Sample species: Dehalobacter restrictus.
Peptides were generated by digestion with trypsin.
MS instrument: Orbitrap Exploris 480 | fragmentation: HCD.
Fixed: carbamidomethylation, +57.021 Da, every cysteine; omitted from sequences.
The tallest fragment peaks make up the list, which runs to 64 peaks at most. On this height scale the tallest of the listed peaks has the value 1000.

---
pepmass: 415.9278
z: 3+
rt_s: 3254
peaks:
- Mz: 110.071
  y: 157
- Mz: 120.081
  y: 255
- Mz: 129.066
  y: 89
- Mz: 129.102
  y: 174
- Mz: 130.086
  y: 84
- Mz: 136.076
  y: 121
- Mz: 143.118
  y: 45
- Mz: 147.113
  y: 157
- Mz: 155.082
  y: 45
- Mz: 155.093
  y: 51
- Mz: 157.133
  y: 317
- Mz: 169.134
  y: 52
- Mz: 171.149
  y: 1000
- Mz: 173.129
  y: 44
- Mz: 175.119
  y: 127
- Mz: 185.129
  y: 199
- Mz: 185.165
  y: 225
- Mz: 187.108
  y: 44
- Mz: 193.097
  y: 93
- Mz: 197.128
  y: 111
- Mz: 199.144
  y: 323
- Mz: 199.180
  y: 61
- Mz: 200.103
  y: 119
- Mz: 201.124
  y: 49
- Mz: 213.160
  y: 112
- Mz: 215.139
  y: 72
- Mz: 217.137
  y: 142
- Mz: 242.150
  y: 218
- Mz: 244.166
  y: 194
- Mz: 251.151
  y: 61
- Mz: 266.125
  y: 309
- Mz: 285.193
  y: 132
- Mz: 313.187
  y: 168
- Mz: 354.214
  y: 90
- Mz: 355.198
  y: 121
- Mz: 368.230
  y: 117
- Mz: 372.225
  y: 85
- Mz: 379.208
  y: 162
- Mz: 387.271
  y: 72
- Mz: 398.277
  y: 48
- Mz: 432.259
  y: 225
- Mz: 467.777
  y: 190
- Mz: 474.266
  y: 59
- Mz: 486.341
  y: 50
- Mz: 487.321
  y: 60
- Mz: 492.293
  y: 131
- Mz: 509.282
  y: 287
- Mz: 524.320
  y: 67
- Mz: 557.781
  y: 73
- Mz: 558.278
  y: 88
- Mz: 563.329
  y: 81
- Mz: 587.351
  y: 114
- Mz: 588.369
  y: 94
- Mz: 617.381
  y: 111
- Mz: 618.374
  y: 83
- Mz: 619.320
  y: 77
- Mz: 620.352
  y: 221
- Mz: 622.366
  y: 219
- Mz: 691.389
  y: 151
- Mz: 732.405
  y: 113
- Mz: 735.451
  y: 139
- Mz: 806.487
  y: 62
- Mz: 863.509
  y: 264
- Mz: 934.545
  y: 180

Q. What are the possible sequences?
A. {"VVLAGALIHQPK": 0.99}

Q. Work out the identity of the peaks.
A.
| m/z | ion |
|---|---|
| 110.071 | Imm-H |
| 129.066 | int AG |
| 129.102 | y1-H2O |
| 130.086 | y1-NH3 |
| 147.113 | y1 |
| 157.133 | int LA-CO |
| 171.149 | a2 |
| 185.129 | int LA |
| 185.165 | int VL-CO |
| 199.144 | b2 |
| 200.103 | int AGA |
| 213.160 | int VL |
| 242.150 | int LAG |
| 244.166 | y2 |
| 251.151 | int IH |
| 266.125 | int HQ |
| 313.187 | int LAGA |
| 354.214 | y3-H2O |
| 355.198 | y3-NH3 |
| 368.230 | y6²⁺ |
| 372.225 | y3 |
| 379.208 | int IHQ |
| 432.259 | y8²⁺ |
| 467.777 | y9²⁺ |
| 492.293 | int LIHQ |
| 509.282 | y4 |
| 524.320 | y10²⁺ |
| 622.366 | y5 |
| 735.451 | y6 |
| 806.487 | y7 |
| 863.509 | y8 |
| 934.545 | y9 |

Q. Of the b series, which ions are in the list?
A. b2.

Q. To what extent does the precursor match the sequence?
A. That is an error of +0.9 ppm, since the calculated m/z is 415.9274.